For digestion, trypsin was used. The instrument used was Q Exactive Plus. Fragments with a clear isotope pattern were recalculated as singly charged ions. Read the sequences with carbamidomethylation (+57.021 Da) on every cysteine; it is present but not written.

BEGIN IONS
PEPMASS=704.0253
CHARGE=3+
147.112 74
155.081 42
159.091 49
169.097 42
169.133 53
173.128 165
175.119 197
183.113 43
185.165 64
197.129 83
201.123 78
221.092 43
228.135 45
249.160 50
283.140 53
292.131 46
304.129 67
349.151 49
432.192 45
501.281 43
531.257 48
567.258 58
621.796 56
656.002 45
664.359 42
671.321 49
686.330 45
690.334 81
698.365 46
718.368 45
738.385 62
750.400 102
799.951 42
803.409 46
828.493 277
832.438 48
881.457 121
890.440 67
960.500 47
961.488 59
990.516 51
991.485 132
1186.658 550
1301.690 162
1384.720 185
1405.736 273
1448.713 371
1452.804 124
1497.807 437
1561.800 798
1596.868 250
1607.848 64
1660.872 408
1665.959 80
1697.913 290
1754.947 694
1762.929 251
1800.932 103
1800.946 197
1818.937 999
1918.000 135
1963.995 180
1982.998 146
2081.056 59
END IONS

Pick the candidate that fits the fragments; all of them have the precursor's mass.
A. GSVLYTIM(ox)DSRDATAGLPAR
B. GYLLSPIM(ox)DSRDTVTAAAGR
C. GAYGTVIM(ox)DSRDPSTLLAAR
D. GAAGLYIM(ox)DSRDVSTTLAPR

Choose C, GAYGTVIM(ox)DSRDPSTLLAAR.

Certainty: 99%
Fragment annotation:
175.12 y1
828.49 y8
1186.66 y11
1301.69 y12
1448.71 y13
1561.80 y14
1660.87 y15
881.46 y16++
1818.94 y17
292.13 b3
349.15 b4
1384.72 y13-CH4SO
1497.81 y14-CH4SO
1596.87 y15-CH4SO
1697.91 y16-CH4SO
1754.95 y17-CH4SO
1800.93 y17-H2O
1918.00 y18-CH4SO
1964.00 y18-H2O
432.19 b5-H2O
531.26 b6-H2O
173.13 internal TV-CO
183.11 internal TV-H2O
201.12 internal TV
221.09 internal YG